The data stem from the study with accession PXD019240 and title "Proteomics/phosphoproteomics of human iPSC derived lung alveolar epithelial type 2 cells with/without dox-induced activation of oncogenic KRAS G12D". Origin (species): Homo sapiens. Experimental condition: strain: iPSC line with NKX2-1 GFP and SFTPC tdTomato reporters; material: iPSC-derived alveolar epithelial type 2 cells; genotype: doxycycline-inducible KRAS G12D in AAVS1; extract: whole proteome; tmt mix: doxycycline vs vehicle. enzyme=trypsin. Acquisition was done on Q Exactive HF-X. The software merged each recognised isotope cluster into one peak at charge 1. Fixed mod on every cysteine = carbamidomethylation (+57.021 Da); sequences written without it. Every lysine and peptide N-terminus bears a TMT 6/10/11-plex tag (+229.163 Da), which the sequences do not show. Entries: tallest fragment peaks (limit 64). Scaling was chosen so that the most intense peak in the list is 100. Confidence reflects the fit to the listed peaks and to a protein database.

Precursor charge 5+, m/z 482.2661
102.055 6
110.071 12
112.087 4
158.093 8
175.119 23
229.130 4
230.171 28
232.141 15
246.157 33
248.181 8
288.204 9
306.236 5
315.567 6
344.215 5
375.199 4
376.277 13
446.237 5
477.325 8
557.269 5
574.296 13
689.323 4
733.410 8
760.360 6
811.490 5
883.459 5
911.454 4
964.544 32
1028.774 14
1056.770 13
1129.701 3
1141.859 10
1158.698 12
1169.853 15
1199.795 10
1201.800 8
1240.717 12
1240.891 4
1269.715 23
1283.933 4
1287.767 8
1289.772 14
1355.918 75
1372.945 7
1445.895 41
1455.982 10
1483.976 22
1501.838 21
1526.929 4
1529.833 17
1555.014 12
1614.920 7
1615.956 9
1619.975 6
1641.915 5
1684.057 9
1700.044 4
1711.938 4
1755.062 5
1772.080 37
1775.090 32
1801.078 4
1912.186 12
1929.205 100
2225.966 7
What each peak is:
376.277 → y1
477.325 → y2
911.454 → b5
1641.915 → b9
883.459 → a5
102.055 → E immonium
110.071 → H immonium
112.087 → R-NH3 immonium
230.171 → cleaved tag
Best match: RMPCHKPYLCETK - probable, 90%
PTMs: only the fixed ones
Molecular formula: C97[13C]12H178N25[15N]3O26S3
Precursor error: -0.1 ppm
Backbone bonds with an ion: 4 of 12
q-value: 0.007
Protein match: NF-X1-type zinc finger protein NFXL1 (NFXL1, Q6ZNB6)
Residues: 457-469
Species: Homo sapiens
Measured neutral mass: 2406.294 Da
Residues whose order the peaks leave open: R1-H5, K6-L9, C10-E11